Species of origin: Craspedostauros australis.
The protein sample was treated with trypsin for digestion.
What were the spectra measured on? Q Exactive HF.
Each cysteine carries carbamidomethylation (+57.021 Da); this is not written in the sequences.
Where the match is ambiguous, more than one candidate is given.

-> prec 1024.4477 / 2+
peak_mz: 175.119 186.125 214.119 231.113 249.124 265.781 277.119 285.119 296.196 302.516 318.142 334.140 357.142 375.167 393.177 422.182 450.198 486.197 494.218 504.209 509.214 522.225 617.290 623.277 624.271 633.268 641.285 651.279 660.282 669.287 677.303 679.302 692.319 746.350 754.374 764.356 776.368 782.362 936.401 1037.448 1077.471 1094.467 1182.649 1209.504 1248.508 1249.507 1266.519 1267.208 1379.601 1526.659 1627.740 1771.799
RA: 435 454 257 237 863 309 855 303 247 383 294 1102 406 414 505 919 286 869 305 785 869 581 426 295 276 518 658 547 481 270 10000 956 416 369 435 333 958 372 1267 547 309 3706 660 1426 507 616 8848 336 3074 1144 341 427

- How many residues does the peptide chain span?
  19 residues long.

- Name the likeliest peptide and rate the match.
  - FEGSTFIGDGTCVPASSCR	0.99

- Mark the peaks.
  y1 at 175.119; a2 at 249.124; b2 at 277.119; b3 at 334.140; int(GSTF) at 393.177; y3 at 422.182; b5-H2O at 504.209; y4 at 509.214; b5 at 522.225; b6-H2O at 651.279; y6-NH3 at 660.282; b6 at 669.287; y6 at 677.303; a7 at 754.374; b7-H2O at 764.356; y7 at 776.368; b7 at 782.362; y8 at 936.401; y9 at 1037.448; y10 at 1094.467; y11 at 1209.504; y12-H2O at 1248.508; y12-NH3 at 1249.507; y12 at 1266.519; y13 at 1379.601; y14 at 1526.659; y15 at 1627.740

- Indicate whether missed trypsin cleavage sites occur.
  No missed cleavages.

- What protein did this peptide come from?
  Uncharacterized protein (CAUS1442_LOCUS7953, A0A7R9ZMJ2), residues 313 to 331.

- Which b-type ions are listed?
  b2, b3, b5, b6 and b7.